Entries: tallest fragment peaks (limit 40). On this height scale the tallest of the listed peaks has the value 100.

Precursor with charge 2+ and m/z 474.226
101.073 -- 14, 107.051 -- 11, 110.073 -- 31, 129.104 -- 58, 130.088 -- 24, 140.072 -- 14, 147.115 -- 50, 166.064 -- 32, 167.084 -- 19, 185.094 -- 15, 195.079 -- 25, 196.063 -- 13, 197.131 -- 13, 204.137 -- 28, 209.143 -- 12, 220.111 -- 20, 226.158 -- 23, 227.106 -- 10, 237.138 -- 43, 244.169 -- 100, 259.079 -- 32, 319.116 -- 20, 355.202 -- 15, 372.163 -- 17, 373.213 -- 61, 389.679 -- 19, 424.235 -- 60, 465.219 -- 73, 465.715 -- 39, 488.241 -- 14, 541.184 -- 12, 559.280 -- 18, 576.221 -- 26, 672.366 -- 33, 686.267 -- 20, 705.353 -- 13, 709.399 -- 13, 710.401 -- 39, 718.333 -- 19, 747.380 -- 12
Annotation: 147.115 [y1 +K]; 373.213 [y3 +PQ(deam)]; 488.241 [y4 +D]; 559.280 [y5 +A]; 130.088 [y1-NH3]; 185.094 [b2-H2O]; 465.219 [precursor-H2O^2]; 465.715 [precursor-NH3^2]
Likeliest peptide: TTDAADPQ(deam)K (fairly confident, 95%)
Modified residues: deamidation on Q8
Formula: C38H62N10O18
Calculated mass: 946.4244 Da
Backbone bonds with an ion: 4 of 8
Precursor neutral mass: 946.437 Da
Order taken from the database: T1-A4, P7-Q8

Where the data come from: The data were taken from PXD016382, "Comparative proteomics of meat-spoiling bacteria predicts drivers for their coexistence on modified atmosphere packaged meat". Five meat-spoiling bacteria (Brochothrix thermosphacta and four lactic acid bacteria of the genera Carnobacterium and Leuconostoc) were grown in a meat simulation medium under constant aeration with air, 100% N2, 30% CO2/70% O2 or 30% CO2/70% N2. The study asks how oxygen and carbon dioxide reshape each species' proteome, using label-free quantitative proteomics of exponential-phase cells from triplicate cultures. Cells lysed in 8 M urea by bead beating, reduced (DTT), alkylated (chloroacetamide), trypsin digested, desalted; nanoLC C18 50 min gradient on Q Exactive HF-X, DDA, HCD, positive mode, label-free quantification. The sample: material: bacterial cells; medium: meat simulation medium; time: exponential growth phase. Proteins were proteolysed with trypsin. MS instrument: Q Exactive HF-X | fragmentation: HCD.